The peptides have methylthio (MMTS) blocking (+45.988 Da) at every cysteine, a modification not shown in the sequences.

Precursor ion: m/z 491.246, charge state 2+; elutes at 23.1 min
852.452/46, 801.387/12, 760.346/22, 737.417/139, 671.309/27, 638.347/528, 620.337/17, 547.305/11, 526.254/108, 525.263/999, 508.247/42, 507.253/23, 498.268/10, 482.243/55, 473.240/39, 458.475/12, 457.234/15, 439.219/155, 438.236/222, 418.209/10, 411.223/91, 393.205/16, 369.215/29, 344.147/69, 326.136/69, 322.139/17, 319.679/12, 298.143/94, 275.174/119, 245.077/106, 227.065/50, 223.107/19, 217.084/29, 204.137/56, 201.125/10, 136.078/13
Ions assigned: imm Y 136.078 | internal-LS 201.125 | y2 204.137 | a2 217.084 | b2-H2O 227.065 | b2 245.077 | y3 275.174 | y6^2 319.679 | internal-SYA 322.139 | b3-H2O 326.136 | b3 344.147 | y7^2 369.215 | y8-NH3^2 418.209 | y4 438.236 | b4-H2O 439.219 | b4 457.234 | parent-H2O^2 482.243 | y5-H2O 507.253 | y5-NH3 508.247 | y5 525.263 | b5-H2O 526.254 | y6-H2O 620.337 | y6 638.347 | y7 737.417 | b7-H2O 760.346 | y8 852.452
Peptide: EDVLSYAGK
Confidence: 0.99
Modified residues: none | Elemental formula: C43H68N10O16 | Matched intensity: 90% | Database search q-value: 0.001 | Source protein: Dihydrolipoamide acetyltransferase component of pyruvate dehydrogenase complex (Tb05.45E22.630, Q57Z16) | Residues: 186-194 | Protein's organism: Trypanosoma brucei | Measured neutral mass: 980.477 Da | Residues the ladder does not order: G8-K9

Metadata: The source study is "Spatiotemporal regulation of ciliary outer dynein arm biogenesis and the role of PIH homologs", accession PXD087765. Sample species: Trypanosoma brucei. Sample details: genotype: PIH1D1 RNAi knockdown. Proteolysis was carried out with trypsin. Instrument of acquisition: TripleTOF 5600.